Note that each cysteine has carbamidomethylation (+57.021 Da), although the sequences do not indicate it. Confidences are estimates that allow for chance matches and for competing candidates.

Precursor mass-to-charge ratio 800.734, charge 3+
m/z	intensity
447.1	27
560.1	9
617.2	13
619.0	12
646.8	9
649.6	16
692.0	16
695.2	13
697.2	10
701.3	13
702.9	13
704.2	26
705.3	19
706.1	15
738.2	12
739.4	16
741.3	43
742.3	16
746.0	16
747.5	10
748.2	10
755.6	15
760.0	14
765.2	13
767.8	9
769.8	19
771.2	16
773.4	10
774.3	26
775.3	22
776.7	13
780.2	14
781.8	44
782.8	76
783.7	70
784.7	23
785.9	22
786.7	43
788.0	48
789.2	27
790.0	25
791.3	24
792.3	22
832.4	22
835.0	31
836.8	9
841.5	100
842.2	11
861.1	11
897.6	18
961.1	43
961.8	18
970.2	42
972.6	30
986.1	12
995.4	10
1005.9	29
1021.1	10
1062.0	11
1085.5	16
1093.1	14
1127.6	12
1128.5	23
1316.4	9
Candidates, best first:
- AQAWGDEDLVETLNQLEEVLK [0.60]
Measured neutral mass: 2399.180 Da
Peak annotations:
447.1	27	unassigned
560.1	9	unassigned
617.2	13	y(5)
619.0	12	unassigned
646.8	9	unassigned
649.6	16	unassigned
692.0	16	unassigned
695.2	13	unassigned
697.2	10	unassigned
701.3	13	unassigned
702.9	13	unassigned
704.2	26	unassigned
705.3	19	unassigned
706.1	15	unassigned
738.2	12	unassigned
739.4	16	unassigned
741.3	43	b(7)-NH3
742.3	16	b(7)-NH3 isotope
746.0	16	unassigned
747.5	10	unassigned
748.2	10	unassigned
755.6	15	unassigned
760.0	14	unassigned
765.2	13	unassigned
767.8	9	unassigned
769.8	19	unassigned
771.2	16	unassigned
773.4	10	unassigned
774.3	26	unassigned
775.3	22	unassigned
776.7	13	unassigned
780.2	14	unassigned
781.8	44	unassigned
782.8	76	unassigned
783.7	70	unassigned
784.7	23	unassigned
785.9	22	unassigned
786.7	43	unassigned
788.0	48	unassigned
789.2	27	unassigned
790.0	25	unassigned
791.3	24	unassigned
792.3	22	unassigned
832.4	22	unassigned
835.0	31	unassigned
836.8	9	unassigned
841.5	100	unassigned
842.2	11	unassigned
861.1	11	unassigned
897.6	18	unassigned
961.1	43	unassigned
961.8	18	unassigned
970.2	42	unassigned
972.6	30	y(8)
986.1	12	unassigned
995.4	10	unassigned
1005.9	29	unassigned
1021.1	10	unassigned
1062.0	11	unassigned
1085.5	16	b(10) or y(9)
1093.1	14	unassigned
1127.6	12	b(20)^2+
1128.5	23	unassigned
1316.4	9	unassigned

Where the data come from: For digestion, trypsin was used. These are CID spectra. The fragment scans are low resolution (about ±0.5 m/z).